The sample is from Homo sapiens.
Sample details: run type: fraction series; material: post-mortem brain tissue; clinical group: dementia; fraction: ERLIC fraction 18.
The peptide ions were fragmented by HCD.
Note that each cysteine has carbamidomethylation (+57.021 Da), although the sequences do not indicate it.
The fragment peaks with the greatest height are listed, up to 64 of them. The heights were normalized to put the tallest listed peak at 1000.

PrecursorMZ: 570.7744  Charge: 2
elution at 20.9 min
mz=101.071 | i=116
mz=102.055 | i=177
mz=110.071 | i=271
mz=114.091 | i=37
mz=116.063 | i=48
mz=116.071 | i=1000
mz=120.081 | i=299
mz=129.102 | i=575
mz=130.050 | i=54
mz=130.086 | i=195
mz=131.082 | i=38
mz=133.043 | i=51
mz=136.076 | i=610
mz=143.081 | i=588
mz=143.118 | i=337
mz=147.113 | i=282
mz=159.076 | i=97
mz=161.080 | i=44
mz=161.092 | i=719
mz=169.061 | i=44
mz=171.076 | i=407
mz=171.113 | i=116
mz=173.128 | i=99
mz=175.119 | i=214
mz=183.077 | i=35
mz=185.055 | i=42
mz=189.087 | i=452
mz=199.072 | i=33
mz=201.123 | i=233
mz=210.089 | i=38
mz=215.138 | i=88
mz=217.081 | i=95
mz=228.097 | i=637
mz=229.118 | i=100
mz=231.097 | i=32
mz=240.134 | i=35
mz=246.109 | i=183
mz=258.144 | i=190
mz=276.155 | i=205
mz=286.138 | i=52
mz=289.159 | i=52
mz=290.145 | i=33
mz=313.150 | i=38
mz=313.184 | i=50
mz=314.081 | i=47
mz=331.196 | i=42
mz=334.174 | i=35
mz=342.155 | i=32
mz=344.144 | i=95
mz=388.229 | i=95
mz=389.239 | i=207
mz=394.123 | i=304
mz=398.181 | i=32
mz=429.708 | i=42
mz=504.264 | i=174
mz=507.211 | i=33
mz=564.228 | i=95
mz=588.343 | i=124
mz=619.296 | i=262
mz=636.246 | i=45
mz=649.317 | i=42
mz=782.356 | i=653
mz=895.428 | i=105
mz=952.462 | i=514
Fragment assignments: [(102.055, "immonium E"), (129.102, "y1-H2O"), (130.086, "y1-NH3"), (131.082, "int. TG-CO"), (136.076, "immonium Y"), (143.118, "int. GL-CO"), (147.113, "y1"), (159.076, "int. TG"), (161.092, "a2"), (171.076, "b2-H2O"), (171.113, "int. GL"), (189.087, "b2"), (201.123, "int. N[+0.9840]L-CO"), (228.097, "b3-H2O"), (229.118, "int. N[+0.9840]L"), (246.109, "b3"), (258.144, "y2-H2O"), (276.155, "y2"), (334.174, "int. GLY"), (344.144, "int. DN[+0.9840]L"), (389.239, "y3"), (394.123, "int. YDN[+0.9840]"), (504.264, "y4"), (507.211, "int. LYDN[+0.9840]"), (619.296, "y5"), (782.356, "y6"), (952.462, "y8")]
Candidates, best first:
  STGLYDN[+0.9840]LEK, 99%
Formula: C49H77N11O20
Theoretical neutral mass: 1139.5346 Da
Intensity explained: 65%
Backbone bonds with an ion: 8 of 9
Taxon: Homo sapiens
Observed mass: 1139.534 Da
Stretches of unproven order: S1-T2